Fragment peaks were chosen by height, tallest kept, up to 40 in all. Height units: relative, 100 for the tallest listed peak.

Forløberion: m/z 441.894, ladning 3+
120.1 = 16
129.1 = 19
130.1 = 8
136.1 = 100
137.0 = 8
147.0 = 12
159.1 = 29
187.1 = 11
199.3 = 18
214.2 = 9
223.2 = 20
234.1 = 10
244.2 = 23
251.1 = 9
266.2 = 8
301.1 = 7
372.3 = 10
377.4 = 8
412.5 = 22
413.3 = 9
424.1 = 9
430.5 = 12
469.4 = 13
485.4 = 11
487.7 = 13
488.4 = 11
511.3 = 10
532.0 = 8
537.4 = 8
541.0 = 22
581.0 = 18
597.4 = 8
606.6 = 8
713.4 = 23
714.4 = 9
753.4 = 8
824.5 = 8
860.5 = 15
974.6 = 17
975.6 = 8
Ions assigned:
147.0	y1 +K
511.3	y4 +VHK
713.4	y6 +SD
860.5	y7 +F
974.6	y8 +N
487.7	y8^2
537.4	y9^2 +V
581.0	y10^2 +S
251.1	b2 +YS
223.2	a2
120.1	imm(F)
136.1	imm(Y)
714.4	y6 iso1
975.6	y8 iso1
Hits: {"YSVNFSDVHKK": "almost certain"}
Modified residues: none; Chemical formula: C60H90N16O18; Theoretical neutral mass: 1322.6619 Da; Matched intensity: 47%; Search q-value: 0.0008; Source protein: cellulase (Ccel_0428, B8I5Z4); Position in protein: 805-815; Residues the ladder does not order: S6-D7, V8-K10

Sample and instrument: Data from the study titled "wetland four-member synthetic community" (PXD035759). Experimental condition: organism: Ruminiclostridium cellulolyticum + Desulfovibrio vulgaris + Methanospirillum hungatei + Methanosaeta concilii; strain: H10 + Hildenborough + JF-1 + GP6; material: cells (quad-culture cell pellet); medium: modified VM medium with 10 g/L cellulose. The enzyme used for digestion was trypsin. MS2 spectra: HCD, acquired on LTQ Orbitrap Elite. Low-resolution MS/MS; allow 0.5 m/z on fragment masses.